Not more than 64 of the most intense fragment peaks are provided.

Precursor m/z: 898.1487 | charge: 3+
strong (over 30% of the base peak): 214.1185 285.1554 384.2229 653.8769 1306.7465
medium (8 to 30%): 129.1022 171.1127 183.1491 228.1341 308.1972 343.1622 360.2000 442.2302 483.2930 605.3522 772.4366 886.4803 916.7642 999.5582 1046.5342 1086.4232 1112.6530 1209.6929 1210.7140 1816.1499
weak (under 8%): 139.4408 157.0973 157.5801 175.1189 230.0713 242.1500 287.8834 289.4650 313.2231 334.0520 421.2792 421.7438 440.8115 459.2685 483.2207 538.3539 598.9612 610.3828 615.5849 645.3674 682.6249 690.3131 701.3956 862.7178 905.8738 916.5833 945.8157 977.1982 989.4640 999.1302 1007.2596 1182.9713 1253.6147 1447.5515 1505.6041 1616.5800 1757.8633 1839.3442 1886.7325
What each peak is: 129.10 is a1; 157.10 is b1; 171.11 is int. AV; 175.12 is y1; 214.12 is b2; 228.13 is int. VQ; 285.16 is b3; 308.20 is int. LPP; 343.16 is int. DVQ; 360.20 is y3; 384.22 is b4; 421.28 is int. LPPI; 442.23 is int. VDVQ; 459.27 is y4; 483.29 is b5; 605.35 is y11^2+; 645.37 is y12-NH3^2+; 653.88 is y12^2+; 701.40 is y6; 772.44 is y7; 886.48 is y8; 999.56 is y9; 1112.65 is y10; 1209.69 is y11; 1306.75 is y12
Sequences that fit:
* (+43.01)-IGAVVDVQFDEGLPPILNALEVQGR (almost certain, 99%)
Mods: carbamylation on the N-terminus
Chemical formula: C120H194N32O38
Theoretical neutral mass: 2691.4232 Da
Bond coverage: 15 of 24
Observed mass: 2691.424 Da
Residues the ladder does not order: D6-L13, L20-E21, Q23-G24

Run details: The sample originates from Homo sapiens. Conditions of this sample: clinical group: histologically normal; time: adult; material: monocytes; extract: basic reversed-phase peptide fractionation; method: basic reversed-phase fractionation, LTQ Orbitrap Elite; fraction: 09. The peptide ions were fragmented by HCD.